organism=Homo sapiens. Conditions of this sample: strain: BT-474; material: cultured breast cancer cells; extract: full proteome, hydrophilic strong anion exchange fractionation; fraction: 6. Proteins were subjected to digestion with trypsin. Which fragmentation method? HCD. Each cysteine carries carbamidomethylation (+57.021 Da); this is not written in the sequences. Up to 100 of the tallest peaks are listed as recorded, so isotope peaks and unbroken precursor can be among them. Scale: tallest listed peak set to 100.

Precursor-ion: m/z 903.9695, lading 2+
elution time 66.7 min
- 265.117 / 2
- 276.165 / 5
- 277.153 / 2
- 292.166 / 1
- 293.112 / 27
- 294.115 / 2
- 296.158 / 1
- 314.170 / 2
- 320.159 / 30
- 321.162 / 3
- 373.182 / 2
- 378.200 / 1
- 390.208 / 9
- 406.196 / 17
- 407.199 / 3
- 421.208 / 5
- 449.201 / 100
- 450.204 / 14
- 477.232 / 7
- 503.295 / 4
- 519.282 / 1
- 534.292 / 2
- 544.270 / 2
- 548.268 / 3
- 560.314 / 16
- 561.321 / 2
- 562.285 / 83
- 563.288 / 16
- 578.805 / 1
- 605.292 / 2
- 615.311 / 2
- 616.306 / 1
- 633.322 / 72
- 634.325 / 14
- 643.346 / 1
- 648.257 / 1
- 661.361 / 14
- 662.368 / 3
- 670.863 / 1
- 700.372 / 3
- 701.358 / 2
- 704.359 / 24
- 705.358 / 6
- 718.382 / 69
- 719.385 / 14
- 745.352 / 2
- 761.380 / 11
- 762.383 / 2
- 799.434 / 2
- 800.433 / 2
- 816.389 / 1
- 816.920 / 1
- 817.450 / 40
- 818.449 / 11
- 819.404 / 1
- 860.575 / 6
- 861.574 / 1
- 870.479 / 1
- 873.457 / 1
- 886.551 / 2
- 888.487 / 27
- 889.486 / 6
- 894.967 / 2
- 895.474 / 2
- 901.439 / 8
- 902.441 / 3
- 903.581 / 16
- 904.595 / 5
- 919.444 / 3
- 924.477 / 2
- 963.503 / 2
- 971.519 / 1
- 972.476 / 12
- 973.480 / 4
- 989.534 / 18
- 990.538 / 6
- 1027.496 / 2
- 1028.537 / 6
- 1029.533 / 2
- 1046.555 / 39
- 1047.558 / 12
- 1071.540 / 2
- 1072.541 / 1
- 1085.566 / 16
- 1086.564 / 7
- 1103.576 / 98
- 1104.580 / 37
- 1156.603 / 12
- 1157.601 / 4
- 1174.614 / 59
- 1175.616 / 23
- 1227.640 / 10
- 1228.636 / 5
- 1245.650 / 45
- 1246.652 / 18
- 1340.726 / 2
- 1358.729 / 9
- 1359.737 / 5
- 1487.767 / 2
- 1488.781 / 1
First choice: [Carbamyl]-IYELAAGGTAVGTGLNTR
Conf.: 99%
Could also be: n/a
Mods: carbamylation on the N-terminus; Formula: C77H127N23O27; Monoisotopic mass: 1805.9272 Da; Error: -1.5 ppm; Intensity explained: 96%; Bond coverage: 15 of 17; Protein: Fumarate hydratase, mitochondrial (FH, P07954); Protein positions: 269-286; Protein's organism: Homo sapiens
Peak annotations: 276.165 [y2]; 390.208 [y3]; 503.295 [y4]; 560.314 [y5]; 661.361 [y6]; 718.382 [y7]; 817.450 [y8]; 888.487 [y9]; 989.534 [y10]; 1046.555 [y11]; 1103.576 [y12]; 1174.614 [y13]; 1245.650 [y14]; 1358.729 [y15]; 1487.767 [y16]; 320.159 [b2]; 449.201 [b3]; 562.285 [b4]; 633.322 [b5]; 704.359 [b6]; 761.380 [b7]; 919.444 [b9]; 373.182 [y3-NH3]; 643.346 [y6-H2O]; 700.372 [y7-H2O]; 701.358 [y7-NH3]; 799.434 [y8-H2O]; 870.479 [y9-H2O]; 971.519 [y10-H2O]; 1028.537 [y11-H2O]; 1085.566 [y12-H2O]; 1156.603 [y13-H2O]; 578.805 [y13-H2O 2+]; 1227.640 [y14-H2O]; 1340.726 [y15-H2O]; 670.863 [y15-H2O 2+]; 816.920 [y17-H2O 2+]; 544.270 [b4-H2O]; 615.311 [b5-H2O]; 901.439 [b9-H2O]; 972.476 [b10-H2O]; 1071.540 [b11-H2O]; 292.166 [a2]; 421.208 [a3]; 534.292 [a4]; 894.967 [precursor-H2O 2+]; 265.117 [internal YE-CO]; 293.112 [internal YE]; 296.158 [internal ELA-H2O]; 314.170 [internal ELA]; 406.196 [internal YEL]; 477.232 [internal YELA]; 294.115 [internal YE isotope]; 321.162 [b2 isotope]; 407.199 [internal YEL isotope]; 450.204 [b3 isotope]; 561.321 [y5 isotope]; 563.288 [b4 isotope]; 634.325 [b5 isotope]; 662.368 [y6 isotope]; 705.358 [b6 isotope]; 719.385 [y7 isotope]; 762.383 [b7 isotope]; 818.449 [y8 isotope]; 889.486 [y9 isotope]; 895.474 [precursor-H2O 2+ isotope]; 902.441 [b9-H2O isotope]; 973.480 [b10-H2O isotope]; 990.538 [y10 isotope]; 1029.533 [y11-H2O isotope]; 1047.558 [y11 isotope]; 1072.541 [b11-H2O isotope]; 1086.564 [y12-H2O isotope]; 1104.580 [y12 isotope]; 1157.601 [y13-H2O isotope]; 1175.616 [y13 isotope]; 1228.636 [y14-H2O isotope]; 1246.652 [y14 isotope]; 1359.737 [y15 isotope]; 1488.781 [y16 isotope]